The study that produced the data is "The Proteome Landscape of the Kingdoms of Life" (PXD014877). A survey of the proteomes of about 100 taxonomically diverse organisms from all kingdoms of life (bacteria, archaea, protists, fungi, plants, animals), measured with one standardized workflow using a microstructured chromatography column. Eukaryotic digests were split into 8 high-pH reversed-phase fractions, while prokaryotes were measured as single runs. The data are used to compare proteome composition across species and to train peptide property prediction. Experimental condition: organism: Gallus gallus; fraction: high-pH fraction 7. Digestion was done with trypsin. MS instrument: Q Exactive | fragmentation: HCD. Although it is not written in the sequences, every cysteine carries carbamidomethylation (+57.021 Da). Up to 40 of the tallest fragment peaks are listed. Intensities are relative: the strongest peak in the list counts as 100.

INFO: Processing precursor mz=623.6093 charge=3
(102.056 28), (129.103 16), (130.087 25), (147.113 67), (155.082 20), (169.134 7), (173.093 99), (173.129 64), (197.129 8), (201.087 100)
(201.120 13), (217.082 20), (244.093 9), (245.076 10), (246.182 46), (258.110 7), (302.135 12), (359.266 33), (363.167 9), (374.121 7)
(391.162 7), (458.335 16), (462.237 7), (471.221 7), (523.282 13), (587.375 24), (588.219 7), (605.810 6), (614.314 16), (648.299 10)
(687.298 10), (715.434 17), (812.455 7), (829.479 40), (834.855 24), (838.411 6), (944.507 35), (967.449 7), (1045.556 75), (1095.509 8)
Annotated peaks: 102.056 is immonium E, 129.103 is y1-H2O, 130.087 is y1-NH3, 147.113 is y1, 173.129 is a2, 374.121 is internal-DEE, 648.299 is y10++, 834.855 is y13++, 838.411 is y6, 967.449 is y7, 1095.509 is y8
Best candidate: SLDEEAEQENEEYRK (90%)
Mods: none; Chemical formula: C76H117N21O34; Precursor error: -0.6 ppm; Bonds covered: 6 of 14; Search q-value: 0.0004; Source protein: GTP-binding protein 10 (GTPBP10, A0A8V0XDK6); Position in protein: 422-436; Species: Gallus gallus; Measured neutral mass: 1867.806 Da; Order not shown by the fragments: S1-L2, D3-E5, A6-E7, N10-R14
Further peaks fit a co-eluting peptide: AETDNQEVIVK, 2+, precursor 623.32. Ions: 201.087 is b2, 246.182 is y2, 302.135 is b3, 359.266 is y3, 458.335 is y4, 587.375 is y5, 715.434 is y6, 829.479 is y7, 944.507 is y8, 1045.556 is y9